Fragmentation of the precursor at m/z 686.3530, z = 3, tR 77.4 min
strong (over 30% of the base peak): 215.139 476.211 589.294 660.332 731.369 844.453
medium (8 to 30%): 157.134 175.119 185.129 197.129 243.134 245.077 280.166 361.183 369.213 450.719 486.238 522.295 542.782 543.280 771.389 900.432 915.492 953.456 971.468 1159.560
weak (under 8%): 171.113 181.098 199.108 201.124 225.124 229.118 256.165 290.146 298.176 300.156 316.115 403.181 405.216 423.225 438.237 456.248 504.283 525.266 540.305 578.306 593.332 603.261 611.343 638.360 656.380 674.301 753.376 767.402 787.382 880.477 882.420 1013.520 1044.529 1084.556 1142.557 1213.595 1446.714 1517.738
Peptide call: EIPTVASSLDEALAALDADR
Estimated probability: 0.99
Molecular formula: C87H145N23O34 | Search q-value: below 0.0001 | Measured neutral mass: 2056.037 Da | Residues the ladder does not order: E1-I2, P3-V5, S7-L9
Peak assignments: int. AL-CO at 157.134 | int. VA at 171.113 | y1 at 175.119 | y3++ at 181.098 | int. AL at 185.129 | int. PT at 199.108 | int. TV at 201.124 | a2 at 215.139 | b2-H2O at 225.124 | int. LD at 229.118 | b2 at 243.134 | int. DE at 245.077 | int. ALA at 256.165 | int. PTV-H2O at 280.166 | y2 at 290.146 | int. PTV at 298.176 | int. ALD at 300.156 | int. DEA at 316.115 | y3 at 361.183 | int. PTVA at 369.213 | int. SSLD at 403.181 | b4-H2O at 423.225 | int. PTVAS at 456.248 | y4 at 476.211 | b5-H2O at 522.295 | b5 at 540.305 | int. PTVASS at 543.280 | y5 at 589.294 | b6-H2O at 593.332 | b6 at 611.343 | y6 at 660.332 | y7 at 731.369 | y8 at 844.453 | b9-H2O at 880.477 | y9 at 915.492 | b10 at 1013.520 | y10 at 1044.529 | b11 at 1142.557 | y11 at 1159.560 | b12 at 1213.595 | y14 at 1446.714 | y15 at 1517.738

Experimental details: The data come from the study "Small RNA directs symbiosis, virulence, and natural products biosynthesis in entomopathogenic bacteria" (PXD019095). organism=Photorhabdus laumondii. Digested with trypsin. Measured on Q Exactive.